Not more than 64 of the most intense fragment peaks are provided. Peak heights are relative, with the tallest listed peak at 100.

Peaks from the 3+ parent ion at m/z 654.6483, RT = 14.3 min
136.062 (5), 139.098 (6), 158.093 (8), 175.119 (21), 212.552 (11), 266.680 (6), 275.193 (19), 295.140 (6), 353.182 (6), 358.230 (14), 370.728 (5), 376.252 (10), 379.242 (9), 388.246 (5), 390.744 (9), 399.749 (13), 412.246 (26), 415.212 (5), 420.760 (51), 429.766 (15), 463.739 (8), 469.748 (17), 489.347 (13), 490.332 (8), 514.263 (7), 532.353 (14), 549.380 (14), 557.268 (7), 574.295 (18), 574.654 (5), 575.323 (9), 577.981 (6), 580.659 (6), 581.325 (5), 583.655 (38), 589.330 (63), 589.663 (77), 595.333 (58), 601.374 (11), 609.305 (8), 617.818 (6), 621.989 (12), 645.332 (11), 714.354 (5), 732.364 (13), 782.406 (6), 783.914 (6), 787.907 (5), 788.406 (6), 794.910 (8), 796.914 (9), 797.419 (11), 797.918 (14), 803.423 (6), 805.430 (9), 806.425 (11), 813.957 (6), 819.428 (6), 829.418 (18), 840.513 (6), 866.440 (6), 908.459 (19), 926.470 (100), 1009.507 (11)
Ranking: {"[TMTpro]-ARS[Phospho]RT[Phospho]PPSAPSQSR": 0.99}
Formula: C68[13C]7H131N25[15N]2O30P2
Monoisotopic mass: 1960.9206 Da
Precursor error: +1.3 ppm
Explained intensity: 35%
Bond coverage: 8 of 13
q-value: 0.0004
From protein: Serine/arginine repetitive matrix protein 2 (Srrm2, Q8BTI8)
Organism: Mus musculus
Precursor neutral mass: 1960.923 Da
Marked peaks: 158.093 [y1-NH3], 175.119 [y1], 266.680 [b2++], 353.182 [int. PPSA], 376.252 [b1], 379.242 [b4-H3PO4++], 415.212 [y8++], 463.739 [y9++], 469.748 [b5-H3PO4++], 532.353 [b2], 557.268 [y5-NH3], 574.295 [y5], 601.374 [b3-H3PO4], 621.989 [prec-H3PO4+++], 645.332 [y6], 714.354 [y7-H2O], 732.364 [y7], 829.418 [y8], 908.459 [y9-H2O], 926.470 [y9], 1009.507 [y10-H3PO4]

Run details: The biological source of the sample is Mus musculus. Experimental condition: run type: fraction series; material: leukemia cells from xenograft; health: CRLF2-rearranged Ph-like B-cell acute lymphoblastic leukemia; treatment: ruxolitinib in vivo; extract: TiO2 phosphopeptide enrichment; mixed channels: ruxolitinib 0, 3, 7, 28, 56 days in two xenograft models; fraction: 13. The proteins had been digested by trypsin. Instrument = Q Exactive HF; fragmentation = HCD.